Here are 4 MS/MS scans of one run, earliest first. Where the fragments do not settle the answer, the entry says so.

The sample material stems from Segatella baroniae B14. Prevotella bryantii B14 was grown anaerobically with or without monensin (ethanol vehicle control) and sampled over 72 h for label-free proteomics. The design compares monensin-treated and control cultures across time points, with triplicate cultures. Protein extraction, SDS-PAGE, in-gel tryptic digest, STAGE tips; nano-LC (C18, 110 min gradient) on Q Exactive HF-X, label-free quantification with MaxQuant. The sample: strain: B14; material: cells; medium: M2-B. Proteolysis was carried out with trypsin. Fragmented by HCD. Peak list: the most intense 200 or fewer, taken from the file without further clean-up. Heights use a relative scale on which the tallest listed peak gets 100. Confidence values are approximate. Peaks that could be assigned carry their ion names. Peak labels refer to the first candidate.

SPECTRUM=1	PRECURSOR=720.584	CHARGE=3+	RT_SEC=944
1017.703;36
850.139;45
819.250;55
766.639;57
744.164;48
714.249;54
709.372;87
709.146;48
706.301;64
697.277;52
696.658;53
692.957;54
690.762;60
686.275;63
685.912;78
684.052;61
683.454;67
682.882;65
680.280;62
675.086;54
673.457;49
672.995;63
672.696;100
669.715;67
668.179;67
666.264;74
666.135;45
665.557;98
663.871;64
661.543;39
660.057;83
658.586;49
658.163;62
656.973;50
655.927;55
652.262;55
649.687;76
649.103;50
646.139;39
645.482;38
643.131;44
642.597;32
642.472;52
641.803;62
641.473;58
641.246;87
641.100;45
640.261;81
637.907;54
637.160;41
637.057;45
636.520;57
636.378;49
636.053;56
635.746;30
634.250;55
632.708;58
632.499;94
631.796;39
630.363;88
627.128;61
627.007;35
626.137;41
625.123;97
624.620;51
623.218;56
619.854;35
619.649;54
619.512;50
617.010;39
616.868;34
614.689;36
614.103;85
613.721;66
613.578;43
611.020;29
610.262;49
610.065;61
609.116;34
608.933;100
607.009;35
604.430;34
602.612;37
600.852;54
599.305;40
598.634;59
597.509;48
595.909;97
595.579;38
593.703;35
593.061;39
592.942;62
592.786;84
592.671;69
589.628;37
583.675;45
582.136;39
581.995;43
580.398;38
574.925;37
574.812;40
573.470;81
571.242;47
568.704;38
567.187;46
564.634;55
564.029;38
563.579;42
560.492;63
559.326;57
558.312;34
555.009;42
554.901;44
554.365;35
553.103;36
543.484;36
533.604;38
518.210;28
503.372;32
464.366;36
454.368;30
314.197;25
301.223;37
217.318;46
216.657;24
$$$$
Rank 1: unknown

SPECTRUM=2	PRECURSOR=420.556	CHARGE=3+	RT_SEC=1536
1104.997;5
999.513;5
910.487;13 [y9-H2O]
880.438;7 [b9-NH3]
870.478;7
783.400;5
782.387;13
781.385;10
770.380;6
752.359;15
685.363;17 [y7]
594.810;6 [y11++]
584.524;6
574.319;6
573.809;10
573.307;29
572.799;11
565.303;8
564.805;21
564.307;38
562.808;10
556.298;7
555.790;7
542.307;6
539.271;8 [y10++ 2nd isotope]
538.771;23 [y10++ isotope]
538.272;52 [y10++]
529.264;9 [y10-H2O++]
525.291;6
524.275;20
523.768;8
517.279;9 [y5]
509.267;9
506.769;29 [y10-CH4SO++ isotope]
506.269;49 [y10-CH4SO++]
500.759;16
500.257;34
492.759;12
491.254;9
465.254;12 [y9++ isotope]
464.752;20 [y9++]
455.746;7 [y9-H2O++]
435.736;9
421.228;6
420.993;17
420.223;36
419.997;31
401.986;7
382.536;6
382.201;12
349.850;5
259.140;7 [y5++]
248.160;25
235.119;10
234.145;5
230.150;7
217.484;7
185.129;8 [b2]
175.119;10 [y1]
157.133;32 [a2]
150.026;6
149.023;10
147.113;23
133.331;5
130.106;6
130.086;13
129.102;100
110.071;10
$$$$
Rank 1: ALM(ox)SRPAPGSTR
Assignment confidence: highly likely
Monoisotopic mass: 1258.6452 Da; Cleavages seen: 6 of 11; Species: Segatella baroniae

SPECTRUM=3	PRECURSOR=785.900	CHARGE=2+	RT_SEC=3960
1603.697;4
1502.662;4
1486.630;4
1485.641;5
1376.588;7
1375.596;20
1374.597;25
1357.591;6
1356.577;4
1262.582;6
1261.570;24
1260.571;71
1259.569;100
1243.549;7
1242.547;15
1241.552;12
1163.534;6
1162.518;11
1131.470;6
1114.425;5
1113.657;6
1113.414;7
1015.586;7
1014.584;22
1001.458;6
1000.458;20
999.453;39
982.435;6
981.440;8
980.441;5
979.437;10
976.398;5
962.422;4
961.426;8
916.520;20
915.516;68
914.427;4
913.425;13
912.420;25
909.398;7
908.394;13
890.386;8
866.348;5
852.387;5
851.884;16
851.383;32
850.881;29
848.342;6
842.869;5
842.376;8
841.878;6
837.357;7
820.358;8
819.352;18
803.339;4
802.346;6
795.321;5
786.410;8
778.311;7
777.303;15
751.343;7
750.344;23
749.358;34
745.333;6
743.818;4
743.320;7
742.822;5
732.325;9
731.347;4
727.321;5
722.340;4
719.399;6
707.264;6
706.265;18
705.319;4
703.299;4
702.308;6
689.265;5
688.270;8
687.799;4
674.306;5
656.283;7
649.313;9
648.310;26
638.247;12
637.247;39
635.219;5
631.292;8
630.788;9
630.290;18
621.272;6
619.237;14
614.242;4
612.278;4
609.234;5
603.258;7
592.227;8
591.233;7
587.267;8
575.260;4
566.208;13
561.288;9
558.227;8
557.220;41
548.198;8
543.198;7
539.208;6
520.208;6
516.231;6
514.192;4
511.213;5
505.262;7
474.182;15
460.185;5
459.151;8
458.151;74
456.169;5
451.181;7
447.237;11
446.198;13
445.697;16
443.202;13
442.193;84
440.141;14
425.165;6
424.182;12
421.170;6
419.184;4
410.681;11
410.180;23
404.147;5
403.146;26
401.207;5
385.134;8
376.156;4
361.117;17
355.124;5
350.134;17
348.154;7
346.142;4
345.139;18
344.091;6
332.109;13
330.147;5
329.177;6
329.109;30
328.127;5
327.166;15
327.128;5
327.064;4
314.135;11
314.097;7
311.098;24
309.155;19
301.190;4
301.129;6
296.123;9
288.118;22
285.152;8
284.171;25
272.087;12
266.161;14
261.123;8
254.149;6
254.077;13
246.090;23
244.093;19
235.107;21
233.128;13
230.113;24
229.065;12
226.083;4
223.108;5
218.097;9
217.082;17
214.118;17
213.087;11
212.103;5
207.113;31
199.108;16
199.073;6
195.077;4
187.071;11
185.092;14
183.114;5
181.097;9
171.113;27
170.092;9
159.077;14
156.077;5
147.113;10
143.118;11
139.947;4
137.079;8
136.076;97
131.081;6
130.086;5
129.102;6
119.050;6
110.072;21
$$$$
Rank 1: no peptide assigned
Part of the spectrum fits: YADTDAISAAVNMDPTQDPYSYTSNYHK [z=4] - y1 147.113, b2 235.107, y2 284.171, b3 350.134, y3 447.237, b4 451.181, b5 566.208, b6 637.247, y5 648.310, y6 749.358, b8 837.357, b9 908.394, y7 912.420, b10 979.437, y8 999.453, y9 1162.518, y10 1259.569, y11 1374.597, y12 1502.662, y13 1603.697

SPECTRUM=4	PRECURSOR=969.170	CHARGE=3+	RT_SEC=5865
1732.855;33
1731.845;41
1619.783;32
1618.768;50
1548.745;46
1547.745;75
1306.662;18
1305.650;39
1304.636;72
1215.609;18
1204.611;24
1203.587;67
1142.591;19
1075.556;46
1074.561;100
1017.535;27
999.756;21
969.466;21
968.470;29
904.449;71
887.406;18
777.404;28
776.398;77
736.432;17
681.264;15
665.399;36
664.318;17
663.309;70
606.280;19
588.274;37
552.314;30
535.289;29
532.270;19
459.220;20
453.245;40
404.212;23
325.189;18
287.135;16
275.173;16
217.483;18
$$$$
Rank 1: none found